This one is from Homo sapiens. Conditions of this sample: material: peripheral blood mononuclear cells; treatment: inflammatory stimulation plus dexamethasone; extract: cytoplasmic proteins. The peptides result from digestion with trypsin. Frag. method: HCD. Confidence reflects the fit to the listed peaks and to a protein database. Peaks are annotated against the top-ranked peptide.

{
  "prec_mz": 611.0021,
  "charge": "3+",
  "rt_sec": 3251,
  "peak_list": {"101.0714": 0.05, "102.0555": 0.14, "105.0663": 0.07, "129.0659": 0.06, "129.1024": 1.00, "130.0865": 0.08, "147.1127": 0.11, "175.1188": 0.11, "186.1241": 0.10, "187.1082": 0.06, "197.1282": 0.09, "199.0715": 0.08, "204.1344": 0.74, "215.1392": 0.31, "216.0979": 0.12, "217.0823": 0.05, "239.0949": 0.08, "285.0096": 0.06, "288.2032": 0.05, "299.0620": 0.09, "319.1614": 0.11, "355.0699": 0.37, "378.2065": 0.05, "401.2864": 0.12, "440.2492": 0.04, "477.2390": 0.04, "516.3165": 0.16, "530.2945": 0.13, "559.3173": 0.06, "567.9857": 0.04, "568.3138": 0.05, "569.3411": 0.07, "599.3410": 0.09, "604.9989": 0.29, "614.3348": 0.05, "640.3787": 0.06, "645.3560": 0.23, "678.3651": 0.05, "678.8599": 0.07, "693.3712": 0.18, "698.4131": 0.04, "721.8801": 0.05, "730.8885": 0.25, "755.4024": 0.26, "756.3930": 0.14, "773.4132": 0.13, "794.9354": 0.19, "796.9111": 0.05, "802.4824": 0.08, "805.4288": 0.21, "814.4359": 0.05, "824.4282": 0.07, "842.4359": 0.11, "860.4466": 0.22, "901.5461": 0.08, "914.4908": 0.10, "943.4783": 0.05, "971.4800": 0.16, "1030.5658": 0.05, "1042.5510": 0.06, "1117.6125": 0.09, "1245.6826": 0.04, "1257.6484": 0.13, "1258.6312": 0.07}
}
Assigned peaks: imm(Q) at 101.0714; a1+ at 102.0555; y1-H2O+ at 129.1024; y1-NH3+ at 130.0865; y1+ at 147.1127; y2-H2O+ at 186.1241; y2-NH3+ at 187.1082; y2+ at 204.1344; a2+ at 215.1392; y3+ at 319.1614; b4-H2O+ at 440.2492; y14+++ at 530.2945; y10++ at 559.3173; y15+++ at 567.9857; b5-H2O+ at 568.3138; p-H2O+++ at 604.9989; y11-H2O++ at 614.3348; y12-H2O++ at 678.3651; y12-NH3++ at 678.8599; y13-H2O++ at 721.8801; y13++ at 730.8885; y14++ at 794.9354; y7+ at 802.4824; b14-H2O++ at 805.4288; b14++ at 814.4359; y8+ at 901.5461; y10+ at 1117.6125; y11+ at 1245.6826
Peptide: EIKSQQSEVTRILDGK
Probability: 99%
Modified residues: none
Chemical formula: C77H135N23O28
Calculated mass: 1829.9847 Da
Intensity explained: 54%
Backbone bonds with an ion: 10 of 15
Measured neutral mass: 1829.984 Da
Residues whose order the peaks leave open: S4-Q5, S7-E8, T10-L13